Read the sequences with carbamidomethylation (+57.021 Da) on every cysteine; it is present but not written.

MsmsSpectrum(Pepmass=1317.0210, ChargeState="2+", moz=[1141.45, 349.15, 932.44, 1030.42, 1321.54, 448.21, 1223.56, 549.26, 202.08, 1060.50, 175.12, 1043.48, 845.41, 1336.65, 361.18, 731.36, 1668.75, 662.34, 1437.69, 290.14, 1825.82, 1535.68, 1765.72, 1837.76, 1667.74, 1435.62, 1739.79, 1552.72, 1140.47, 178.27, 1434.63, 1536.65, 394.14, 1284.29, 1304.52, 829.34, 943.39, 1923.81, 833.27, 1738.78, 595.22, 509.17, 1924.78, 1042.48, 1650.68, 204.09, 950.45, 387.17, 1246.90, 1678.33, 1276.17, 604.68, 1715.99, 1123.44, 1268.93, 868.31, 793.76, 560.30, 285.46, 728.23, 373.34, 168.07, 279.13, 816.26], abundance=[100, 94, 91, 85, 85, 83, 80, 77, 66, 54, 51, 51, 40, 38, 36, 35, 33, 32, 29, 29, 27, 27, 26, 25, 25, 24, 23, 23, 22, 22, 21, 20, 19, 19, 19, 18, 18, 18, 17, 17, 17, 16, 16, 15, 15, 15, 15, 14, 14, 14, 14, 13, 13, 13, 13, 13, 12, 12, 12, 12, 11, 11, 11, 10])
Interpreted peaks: y1 at 175.12; y2 at 290.14; y3 at 361.18; y4 at 448.21; y5 at 549.26; y6 at 662.34; y7 at 829.34; y8 at 943.39; y9 at 1030.42; y11 at 1321.54; y12 at 1434.63; y13 at 1535.68; y14 at 1650.68; y15 at 1765.72; y17 at 1923.81; b2 at 202.08; b3 at 349.15; b5 at 595.22; b8 at 868.31; y7-H3PO4 at 731.36; y8-H3PO4 at 845.41; y9-H3PO4 at 932.44; y10-H3PO4 at 1060.50; y10-H2O at 1140.47; y10-NH3 at 1141.45; y11-H3PO4 at 1223.56; y12-H3PO4 at 1336.65; y13-H3PO4 at 1437.69; y14-H3PO4 at 1552.72; y15-H3PO4 at 1667.74; y16-H3PO4 at 1738.78; y17-H3PO4 at 1825.82; internal FMD at 394.14; internal FMDD at 509.17; y12 13C at 1435.62; y15-H3PO4 13C at 1668.75; y16-H3PO4 13C at 1739.79; y17 13C at 1924.78
Proposed sequence: SNFMDDSADDTLYQSNS(ph)LTSADR
Reliability: 99%
Modifications: phosphorylation on S17; Precursor mass error: +0.1 ppm; Precursor neutral mass: 2632.027 Da

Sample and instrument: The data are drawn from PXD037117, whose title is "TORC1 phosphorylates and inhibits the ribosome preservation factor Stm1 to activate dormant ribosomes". Species in the dataset: Saccharomyces cerevisiae and Homo sapiens. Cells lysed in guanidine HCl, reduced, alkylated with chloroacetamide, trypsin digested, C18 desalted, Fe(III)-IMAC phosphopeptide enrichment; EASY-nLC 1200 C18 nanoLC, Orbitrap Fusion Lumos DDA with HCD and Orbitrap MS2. Recorded for this sample: extract: phosphopeptides (Fe(III)-IMAC enrichment). The spectra were recorded on Orbitrap Fusion Lumos.